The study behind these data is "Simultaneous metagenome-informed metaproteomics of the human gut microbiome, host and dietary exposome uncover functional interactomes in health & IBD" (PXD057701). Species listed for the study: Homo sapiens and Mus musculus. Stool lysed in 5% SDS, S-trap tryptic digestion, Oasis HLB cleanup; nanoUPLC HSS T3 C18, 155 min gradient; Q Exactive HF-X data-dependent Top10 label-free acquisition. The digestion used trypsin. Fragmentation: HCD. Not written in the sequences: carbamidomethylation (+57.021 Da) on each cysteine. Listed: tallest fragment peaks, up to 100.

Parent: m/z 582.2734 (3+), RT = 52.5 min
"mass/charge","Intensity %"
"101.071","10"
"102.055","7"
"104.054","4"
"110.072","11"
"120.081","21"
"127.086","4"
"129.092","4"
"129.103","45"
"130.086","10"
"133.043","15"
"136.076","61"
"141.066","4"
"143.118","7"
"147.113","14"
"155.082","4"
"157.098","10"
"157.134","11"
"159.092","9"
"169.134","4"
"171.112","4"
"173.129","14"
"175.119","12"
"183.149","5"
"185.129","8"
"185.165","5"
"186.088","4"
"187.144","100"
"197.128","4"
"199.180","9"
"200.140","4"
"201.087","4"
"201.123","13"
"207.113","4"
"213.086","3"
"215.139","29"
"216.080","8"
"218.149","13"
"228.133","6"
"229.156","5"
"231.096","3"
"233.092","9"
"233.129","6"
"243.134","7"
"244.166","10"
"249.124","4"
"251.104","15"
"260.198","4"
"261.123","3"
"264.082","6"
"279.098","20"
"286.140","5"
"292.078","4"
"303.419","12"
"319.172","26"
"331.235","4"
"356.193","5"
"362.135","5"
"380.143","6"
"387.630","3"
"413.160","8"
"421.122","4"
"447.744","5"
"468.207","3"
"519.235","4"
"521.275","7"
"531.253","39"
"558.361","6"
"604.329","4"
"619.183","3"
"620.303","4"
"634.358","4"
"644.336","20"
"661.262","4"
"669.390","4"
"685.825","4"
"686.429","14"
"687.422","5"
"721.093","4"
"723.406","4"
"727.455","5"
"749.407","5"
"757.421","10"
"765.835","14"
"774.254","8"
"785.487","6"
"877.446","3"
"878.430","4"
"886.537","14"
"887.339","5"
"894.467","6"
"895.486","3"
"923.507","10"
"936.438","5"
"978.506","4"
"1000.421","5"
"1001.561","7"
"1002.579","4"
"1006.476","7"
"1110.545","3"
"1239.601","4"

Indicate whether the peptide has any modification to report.
No modification to report.

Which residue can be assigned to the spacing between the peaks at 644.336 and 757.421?
Peak-to-peak difference 113.085; matches leucine or isoleucine (L/I), residue mass 113.084.

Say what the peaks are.
175.12,y1 +R
319.17,y3 +GS
531.25,y5 +PD
644.34,y6 +L
757.42,y7 +I
447.74,y8^2 +H
1110.55,y10 +SE
1239.60,y11 +E
620.30,y11^2
685.83,y12^2 +M
765.84,y13^2 +C
215.14,b2 +TL
877.45,y8-17
197.13,b2-18
187.14,a2
421.12,CME internal
102.06,imm(E)
104.05,imm(M)
110.07,imm(H)
133.04,imm(C(cam))

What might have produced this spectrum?
TLCMESEHILPDGSR
Probability: 0.99

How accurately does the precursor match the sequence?
A theoretical m/z of 582.2713 puts the error at +3.6 ppm.

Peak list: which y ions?
y1, y3, y5, y6, y7, y8, y10, y11, y12 and y13.

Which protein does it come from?
Sucrase-isomaltase, intestinal (Mgam, A0A571BF69, Mus musculus), residues 1435 to 1449.